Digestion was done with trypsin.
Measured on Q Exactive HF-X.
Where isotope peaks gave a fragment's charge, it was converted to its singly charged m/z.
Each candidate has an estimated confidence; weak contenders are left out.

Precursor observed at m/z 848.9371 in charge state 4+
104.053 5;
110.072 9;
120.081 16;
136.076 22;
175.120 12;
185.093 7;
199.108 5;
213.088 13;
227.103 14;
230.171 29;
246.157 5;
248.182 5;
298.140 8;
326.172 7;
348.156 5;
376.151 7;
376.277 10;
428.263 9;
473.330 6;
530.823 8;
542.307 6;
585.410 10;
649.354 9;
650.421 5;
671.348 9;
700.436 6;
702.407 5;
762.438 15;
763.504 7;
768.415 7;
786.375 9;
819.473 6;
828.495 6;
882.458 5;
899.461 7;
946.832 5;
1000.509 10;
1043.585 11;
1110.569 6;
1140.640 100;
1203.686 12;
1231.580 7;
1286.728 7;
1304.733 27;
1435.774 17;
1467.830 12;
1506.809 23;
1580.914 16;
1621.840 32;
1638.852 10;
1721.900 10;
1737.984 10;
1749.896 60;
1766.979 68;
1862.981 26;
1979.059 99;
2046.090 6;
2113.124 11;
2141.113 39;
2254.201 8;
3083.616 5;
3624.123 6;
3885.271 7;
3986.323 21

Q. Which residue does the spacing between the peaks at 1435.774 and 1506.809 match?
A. The interval measures 71.035 and matches alanine (A), residue mass 71.037.

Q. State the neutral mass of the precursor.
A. 3391.719 Da, obtained as 4 × (m/z − 1.00728).

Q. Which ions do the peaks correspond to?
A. 175.120 [y1 +R], 428.263 [y4 +PGV], 542.307 [y5 +N], 671.348 [y6 +E], 786.375 [y7 +D], 899.461 [y8 +L], 1000.509 [y9 +T], 1231.580 [y11 +C(+57.02)A], 1203.686 [b7], 1304.733 [b8 +T], 1435.774 [b9 +M], 1506.809 [b10 +A], 1621.840 [b11 +D], 1749.896 [b12 +Q], 1862.981 [b13 +I], 1286.728 [b8-H2O], 1721.900 [a12], 104.053 [imm. M], 230.171 [whole tag]

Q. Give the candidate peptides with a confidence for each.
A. (+229.16)-GK(+229.16)DAIMETMADQIVTVC(+57.02)ATLDENPGVR
Confidence: very strong, 99%

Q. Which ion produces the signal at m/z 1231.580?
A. That peak, m/z 1231.580, is y11: the last 11 residues (CATLDENPGVR), charge 1+.

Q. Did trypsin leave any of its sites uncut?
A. It contains 1, located after K2.

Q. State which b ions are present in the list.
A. b7, b8, b9, b10, b11, b12 and b13.